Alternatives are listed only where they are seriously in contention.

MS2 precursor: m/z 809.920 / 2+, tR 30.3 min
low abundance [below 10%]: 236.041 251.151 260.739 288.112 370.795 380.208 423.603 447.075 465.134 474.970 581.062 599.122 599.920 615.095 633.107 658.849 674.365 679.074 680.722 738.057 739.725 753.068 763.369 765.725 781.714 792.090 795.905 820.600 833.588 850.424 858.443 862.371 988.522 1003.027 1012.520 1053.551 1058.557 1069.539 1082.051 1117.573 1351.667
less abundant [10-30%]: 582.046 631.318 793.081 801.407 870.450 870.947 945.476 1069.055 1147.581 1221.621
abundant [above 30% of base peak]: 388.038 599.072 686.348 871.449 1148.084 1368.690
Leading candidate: HIFYLSNIENNVR
Certainty: almost certain
Modified residues: none
Formula: C73H111N21O21
Calculated monoisotopic mass: 1617.8263 Da
Intensity explained: 23%
Bonds covered: 7 of 12
Identified fragments: b2 = 251.151 | b3-H2O = 380.208 | y5 = 631.318 | b5 = 674.365 | parent-NH3(2+) = 801.407 | y7 = 858.443 | y8 = 945.476 | b8 = 988.522 | y9 = 1058.557 | b9 = 1117.573 | y10 = 1221.621 | y11-NH3 = 1351.667 | y11 = 1368.690

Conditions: Organism of origin: Staphylococcus aureus. Recorded for this sample: strain: USA300 JE2; material: cells; medium: tryptic soy agar with 100 mM MgCl2; time: 24 h growth; extract: streptavidin enrichment of probe-labelled proteins. Digested with trypsin. Instrument: LTQ Orbitrap, CID.